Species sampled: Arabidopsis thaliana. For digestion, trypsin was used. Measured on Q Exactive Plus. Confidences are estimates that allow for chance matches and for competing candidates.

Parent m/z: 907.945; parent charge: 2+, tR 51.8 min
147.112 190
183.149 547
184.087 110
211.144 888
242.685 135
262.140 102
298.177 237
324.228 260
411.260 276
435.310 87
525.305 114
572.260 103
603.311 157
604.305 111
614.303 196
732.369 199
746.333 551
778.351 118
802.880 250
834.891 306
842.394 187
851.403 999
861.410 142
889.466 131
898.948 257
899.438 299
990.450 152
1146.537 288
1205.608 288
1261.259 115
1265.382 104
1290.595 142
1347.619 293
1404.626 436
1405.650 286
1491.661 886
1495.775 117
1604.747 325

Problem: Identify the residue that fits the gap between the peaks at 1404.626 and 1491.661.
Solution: Between the peaks lies a gap of 87.035, matching serine (S), for which the residue mass is 87.032.

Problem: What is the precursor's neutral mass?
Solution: It comes to 1813.875 Da, via (m/z − 1.00728) × 2.

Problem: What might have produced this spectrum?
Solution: LPISGGGSGVEEQRGEDK 99%

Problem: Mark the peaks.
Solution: 147.11: y(1); 183.15: a(2); 211.14: b(2); 262.14: y(2); 298.18: int. PIS; 324.23: b(3); 411.26: b(4); 525.31: b(6); 604.31: y(5); 732.37: y(6); 746.33: y(15)^2; 802.88: y(16)^2; 834.89: b(17)^2; 842.39: y(17)-18^2; 851.40: y(17)^2; 861.41: y(7); 898.95: precursor-18^2; 899.44: precursor-17^2; 990.45: y(8); 1146.54: y(10); 1290.60: y(12); 1347.62: y(13); 1404.63: y(14); 1491.66: y(15); 1604.75: y(16)

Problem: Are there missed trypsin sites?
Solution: 1, C-terminal to R14.

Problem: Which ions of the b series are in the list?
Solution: b2, b3, b4, b6 and b17.

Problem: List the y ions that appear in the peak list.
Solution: y1, y2, y5, y6, y7, y8, y10, y12, y13, y14, y15, y16 and y17.

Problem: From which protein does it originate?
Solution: Low-temperature-induced 78 kDa protein (RD29A, Q06738), residues 554 to 571 (shared; other genes: 2).